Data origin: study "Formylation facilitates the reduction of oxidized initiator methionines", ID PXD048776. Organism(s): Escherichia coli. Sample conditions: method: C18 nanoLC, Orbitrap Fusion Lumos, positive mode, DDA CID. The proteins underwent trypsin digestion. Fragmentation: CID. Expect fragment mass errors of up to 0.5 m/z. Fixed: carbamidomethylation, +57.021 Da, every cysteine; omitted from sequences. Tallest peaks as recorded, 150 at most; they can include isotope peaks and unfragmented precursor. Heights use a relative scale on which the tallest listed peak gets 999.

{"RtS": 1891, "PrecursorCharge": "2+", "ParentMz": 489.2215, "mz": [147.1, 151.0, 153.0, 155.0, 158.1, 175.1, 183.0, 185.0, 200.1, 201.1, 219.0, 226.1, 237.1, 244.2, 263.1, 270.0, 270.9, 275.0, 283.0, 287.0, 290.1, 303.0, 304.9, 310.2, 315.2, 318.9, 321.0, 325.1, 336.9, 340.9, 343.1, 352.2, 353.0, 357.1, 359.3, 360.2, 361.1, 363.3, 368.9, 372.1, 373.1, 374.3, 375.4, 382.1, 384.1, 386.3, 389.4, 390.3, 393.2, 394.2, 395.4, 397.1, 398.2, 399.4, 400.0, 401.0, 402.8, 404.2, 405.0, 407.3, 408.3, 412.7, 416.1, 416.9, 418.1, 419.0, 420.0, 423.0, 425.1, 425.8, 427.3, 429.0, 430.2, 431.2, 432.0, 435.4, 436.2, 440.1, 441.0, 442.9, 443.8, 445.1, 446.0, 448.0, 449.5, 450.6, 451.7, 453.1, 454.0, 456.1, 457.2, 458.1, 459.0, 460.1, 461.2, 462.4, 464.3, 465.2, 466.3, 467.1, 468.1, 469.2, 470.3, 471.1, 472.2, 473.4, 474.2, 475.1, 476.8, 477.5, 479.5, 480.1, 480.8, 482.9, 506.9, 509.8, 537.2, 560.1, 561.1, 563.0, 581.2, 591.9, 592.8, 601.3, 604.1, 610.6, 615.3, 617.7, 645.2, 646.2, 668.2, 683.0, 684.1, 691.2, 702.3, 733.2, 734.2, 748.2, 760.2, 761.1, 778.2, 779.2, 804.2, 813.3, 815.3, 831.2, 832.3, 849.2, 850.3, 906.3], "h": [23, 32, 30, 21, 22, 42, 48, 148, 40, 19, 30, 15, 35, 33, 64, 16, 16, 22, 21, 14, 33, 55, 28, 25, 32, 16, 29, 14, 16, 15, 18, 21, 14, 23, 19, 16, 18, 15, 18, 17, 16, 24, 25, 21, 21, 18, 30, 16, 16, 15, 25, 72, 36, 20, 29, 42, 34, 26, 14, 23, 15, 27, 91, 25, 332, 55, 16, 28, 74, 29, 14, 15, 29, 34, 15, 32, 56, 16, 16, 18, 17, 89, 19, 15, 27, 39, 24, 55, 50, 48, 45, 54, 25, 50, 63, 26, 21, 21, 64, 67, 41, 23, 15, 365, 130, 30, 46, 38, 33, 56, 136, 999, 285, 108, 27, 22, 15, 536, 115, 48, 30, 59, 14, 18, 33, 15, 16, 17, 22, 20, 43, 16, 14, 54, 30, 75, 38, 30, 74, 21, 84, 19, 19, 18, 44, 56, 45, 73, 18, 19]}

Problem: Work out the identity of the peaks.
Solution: 480.1 is precursor-H2O++, 560.1 is y4, 418.1 is b4, 561.1 is y4 isotope, 416.1 is y6-H2O++, 445.1 is y7-H2O++ or y7-NH3++, 778.2 is y5, 760.2 is y5-H2O, 397.1 is y3, 419.0 is b4 isotope, 668.2 is b6, 200.1 is b3, 581.2 is b5, 761.1 is y5-H2O isotope, 779.2 is y5 isotope

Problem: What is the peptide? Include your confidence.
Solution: AGAW(diox)YSYK 0.90

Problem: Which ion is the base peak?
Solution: mz=480.1; ion=precursor-H2O++; description=the whole peptide after loss of water

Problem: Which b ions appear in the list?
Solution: b3, b4, b5 and b6.

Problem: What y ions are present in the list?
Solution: y3, y4 and y5.